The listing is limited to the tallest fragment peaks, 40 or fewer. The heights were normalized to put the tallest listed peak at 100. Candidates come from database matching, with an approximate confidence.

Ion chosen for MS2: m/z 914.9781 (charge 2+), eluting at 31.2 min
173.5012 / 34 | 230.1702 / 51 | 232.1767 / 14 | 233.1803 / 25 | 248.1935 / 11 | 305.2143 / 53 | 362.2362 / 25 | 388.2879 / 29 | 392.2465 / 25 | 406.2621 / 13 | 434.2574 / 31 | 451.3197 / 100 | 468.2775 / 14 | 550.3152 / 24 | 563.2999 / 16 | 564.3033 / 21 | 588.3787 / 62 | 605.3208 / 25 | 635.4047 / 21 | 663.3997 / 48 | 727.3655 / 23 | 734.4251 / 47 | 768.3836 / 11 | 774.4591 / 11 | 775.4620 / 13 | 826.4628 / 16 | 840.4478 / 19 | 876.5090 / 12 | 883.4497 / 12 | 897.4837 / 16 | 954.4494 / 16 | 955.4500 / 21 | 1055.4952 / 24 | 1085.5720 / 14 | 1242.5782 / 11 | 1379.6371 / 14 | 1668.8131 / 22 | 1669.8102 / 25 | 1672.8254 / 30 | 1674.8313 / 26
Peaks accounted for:
305.2143 → whole tag
362.2362 → b1
451.3197 → y1
588.3787 → y2
605.3208 → b4
768.3836 → b5
774.4591 → y3
954.4494 → b7
1055.4952 → b8
Peptide call: [TMTpro]-GGGEYGETWHK[TMTpro]
ID confidence: 99%
Modifications: a TMTpro tag on the N-terminus and a TMTpro tag on K11 | Mass error: +0.8 ppm | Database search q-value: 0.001 | Protein match: Prolyl endopeptidase (Prep, O70196) | Precursor neutral mass: 1827.942 Da | Residues the ladder does not order: G2-E4, G6-E7

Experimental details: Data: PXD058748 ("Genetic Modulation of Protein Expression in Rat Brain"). In terms of species, the sample is from Rattus norvegicus. Conditions of this sample: material: whole brain. Peptides were generated by digestion with trypsin. How were the spectra acquired? On Orbitrap Fusion, using HCD.